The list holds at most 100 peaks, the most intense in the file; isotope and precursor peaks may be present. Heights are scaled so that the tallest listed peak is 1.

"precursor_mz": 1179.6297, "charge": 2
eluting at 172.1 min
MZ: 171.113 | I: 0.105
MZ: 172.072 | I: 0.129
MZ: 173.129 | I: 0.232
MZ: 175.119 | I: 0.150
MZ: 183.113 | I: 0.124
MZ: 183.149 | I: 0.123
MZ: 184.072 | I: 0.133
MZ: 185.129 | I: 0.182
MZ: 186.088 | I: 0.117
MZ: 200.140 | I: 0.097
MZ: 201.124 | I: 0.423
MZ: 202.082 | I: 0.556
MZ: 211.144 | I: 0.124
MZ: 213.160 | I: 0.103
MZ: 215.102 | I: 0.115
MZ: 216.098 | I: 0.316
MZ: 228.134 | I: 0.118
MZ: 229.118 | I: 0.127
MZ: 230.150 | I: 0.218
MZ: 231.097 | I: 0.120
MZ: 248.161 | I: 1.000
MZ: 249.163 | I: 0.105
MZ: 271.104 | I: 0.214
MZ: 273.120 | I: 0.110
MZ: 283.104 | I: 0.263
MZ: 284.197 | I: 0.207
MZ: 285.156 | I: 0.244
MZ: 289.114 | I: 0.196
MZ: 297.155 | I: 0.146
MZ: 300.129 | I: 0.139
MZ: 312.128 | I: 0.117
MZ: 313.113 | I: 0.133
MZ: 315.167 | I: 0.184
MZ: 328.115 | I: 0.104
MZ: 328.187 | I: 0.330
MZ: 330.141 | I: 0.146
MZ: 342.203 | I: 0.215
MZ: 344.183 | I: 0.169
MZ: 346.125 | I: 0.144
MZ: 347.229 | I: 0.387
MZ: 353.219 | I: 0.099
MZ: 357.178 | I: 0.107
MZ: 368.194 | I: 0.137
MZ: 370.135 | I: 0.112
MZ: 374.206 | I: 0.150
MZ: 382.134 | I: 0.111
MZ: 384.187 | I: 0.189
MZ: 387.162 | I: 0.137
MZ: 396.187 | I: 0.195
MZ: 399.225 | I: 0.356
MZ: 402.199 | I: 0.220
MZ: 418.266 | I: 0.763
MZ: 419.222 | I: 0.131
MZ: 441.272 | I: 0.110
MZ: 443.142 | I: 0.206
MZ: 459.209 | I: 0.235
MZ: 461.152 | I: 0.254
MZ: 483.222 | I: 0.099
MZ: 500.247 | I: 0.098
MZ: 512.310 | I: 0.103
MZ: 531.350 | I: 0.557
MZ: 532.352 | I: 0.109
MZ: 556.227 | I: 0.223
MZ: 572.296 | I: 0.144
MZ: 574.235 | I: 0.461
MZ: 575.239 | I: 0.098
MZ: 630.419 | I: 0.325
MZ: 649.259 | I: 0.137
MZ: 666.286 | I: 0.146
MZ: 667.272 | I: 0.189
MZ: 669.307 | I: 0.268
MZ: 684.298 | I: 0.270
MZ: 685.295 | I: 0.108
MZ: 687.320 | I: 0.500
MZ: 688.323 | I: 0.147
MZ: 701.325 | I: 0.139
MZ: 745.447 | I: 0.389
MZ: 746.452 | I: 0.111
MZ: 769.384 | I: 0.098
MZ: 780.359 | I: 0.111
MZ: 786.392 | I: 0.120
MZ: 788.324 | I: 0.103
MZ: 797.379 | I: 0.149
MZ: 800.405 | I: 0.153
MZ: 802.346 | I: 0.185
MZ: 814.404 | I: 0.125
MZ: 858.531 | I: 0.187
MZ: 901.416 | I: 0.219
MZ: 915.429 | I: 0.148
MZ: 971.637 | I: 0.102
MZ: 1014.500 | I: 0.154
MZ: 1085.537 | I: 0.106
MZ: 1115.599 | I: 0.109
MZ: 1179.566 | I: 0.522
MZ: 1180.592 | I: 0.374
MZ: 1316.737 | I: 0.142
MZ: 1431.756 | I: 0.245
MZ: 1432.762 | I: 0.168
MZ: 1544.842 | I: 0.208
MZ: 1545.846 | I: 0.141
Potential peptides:
- LSNSQGNLLDDTELIDVLAVTK (prob. 99%)
Chemical formula: C101H172N26O38
Theoretical neutral mass: 2357.2326 Da
Matched intensity: 54%
Cleavages seen: 14 of 21
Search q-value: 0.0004
Identified fragments: a2 at 173.129 | b2-H2O at 183.113 | b2 at 201.124 | y2-H2O at 230.150 | y2 at 248.161 | y2 M+1 at 249.163 | int SNS-H2O at 271.104 | int SQG at 273.120 | int VLA at 284.197 | int GNL at 285.156 | int SNS at 289.114 | b3-H2O at 297.155 | int QGN at 300.129 | int NSQ-H2O at 312.128 | b3 at 315.167 | int DTE-H2O at 328.115 | int IDV at 328.187 | int NSQ at 330.141 | int LLD at 342.203 | int TEL at 344.183 | int DTE at 346.125 | y3 at 347.229 | a4 at 374.206 | b4-H2O at 384.187 | int NSQG at 387.162 | int DVLA at 399.225 | b4 at 402.199 | y4 at 418.266 | int LIDV at 441.272 | int DTEL at 459.209 | int DDTE at 461.152 | y5 at 531.350 | y5 M+1 at 532.352 | y6 at 630.419 | b7-NH3 at 684.298 | b7 at 701.325 | y7 at 745.447 | y7 M+1 at 746.452 | b8-NH3 at 797.379 | b8 at 814.404 | y8 at 858.531 | y12 at 1316.737 | y13 at 1431.756 | y13 M+1 at 1432.762 | y14 at 1544.842 | y14 M+1 at 1545.846

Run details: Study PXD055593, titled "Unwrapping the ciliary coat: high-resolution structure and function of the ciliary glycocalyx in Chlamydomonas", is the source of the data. Sample organism: Chlamydomonas reinhardtii. Experimental condition: strain: M32; genotype: wild type; material: isolated cilia. Digested with trypsin. The spectra come from Q Exactive HF, and fragmentation was by HCD.